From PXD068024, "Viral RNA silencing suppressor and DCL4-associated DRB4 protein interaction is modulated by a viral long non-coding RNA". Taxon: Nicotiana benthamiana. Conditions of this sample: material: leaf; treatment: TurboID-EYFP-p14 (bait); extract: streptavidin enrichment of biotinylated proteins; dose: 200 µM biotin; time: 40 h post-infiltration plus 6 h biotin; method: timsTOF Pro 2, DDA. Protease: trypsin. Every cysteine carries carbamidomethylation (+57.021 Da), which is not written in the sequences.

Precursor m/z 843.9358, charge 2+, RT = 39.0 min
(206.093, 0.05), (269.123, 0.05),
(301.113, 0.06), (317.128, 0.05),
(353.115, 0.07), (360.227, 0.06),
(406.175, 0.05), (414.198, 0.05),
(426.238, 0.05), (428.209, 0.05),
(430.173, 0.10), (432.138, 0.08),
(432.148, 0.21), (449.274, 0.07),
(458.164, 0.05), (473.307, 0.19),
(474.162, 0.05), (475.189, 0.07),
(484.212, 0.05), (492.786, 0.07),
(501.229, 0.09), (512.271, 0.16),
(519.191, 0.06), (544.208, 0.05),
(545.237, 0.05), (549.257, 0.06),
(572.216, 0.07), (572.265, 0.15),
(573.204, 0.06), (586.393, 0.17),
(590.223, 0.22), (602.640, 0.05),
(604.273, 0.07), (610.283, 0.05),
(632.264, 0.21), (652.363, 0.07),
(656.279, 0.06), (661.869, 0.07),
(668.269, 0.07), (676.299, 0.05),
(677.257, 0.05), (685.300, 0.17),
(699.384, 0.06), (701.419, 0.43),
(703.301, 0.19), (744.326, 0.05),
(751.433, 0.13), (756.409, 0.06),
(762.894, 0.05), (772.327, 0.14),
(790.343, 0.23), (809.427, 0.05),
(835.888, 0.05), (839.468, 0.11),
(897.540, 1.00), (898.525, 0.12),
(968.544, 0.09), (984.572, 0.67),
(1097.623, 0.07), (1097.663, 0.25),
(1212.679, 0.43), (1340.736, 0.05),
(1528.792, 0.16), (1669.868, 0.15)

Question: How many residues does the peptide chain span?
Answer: Residue count: 16.

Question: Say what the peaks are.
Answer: y3 at 360.227, y4 at 473.307, y5 at 586.393, y6 at 701.419, y8 at 897.540, y8²⁺ at 449.274, y9 at 984.572, y9²⁺ at 492.786, y10 at 1097.663, y11 at 1212.679, y12 at 1340.736, y13²⁺ at 699.384, y14 at 1528.792, b5 at 475.189, b6 at 590.223, b7 at 703.301, b8 at 790.343, y12-H2O²⁺ at 661.869, b5-NH3 at 458.164, b6-H2O at 572.216, b6-NH3 at 573.204, b7-H2O at 685.300, b8-H2O at 772.327, int. GQD at 301.113, int. MGQ at 317.128, int. GQDL at 414.198, int. PVDLIN at 652.363

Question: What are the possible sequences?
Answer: ASMGQDLSPVDLINVK - very strong, 99%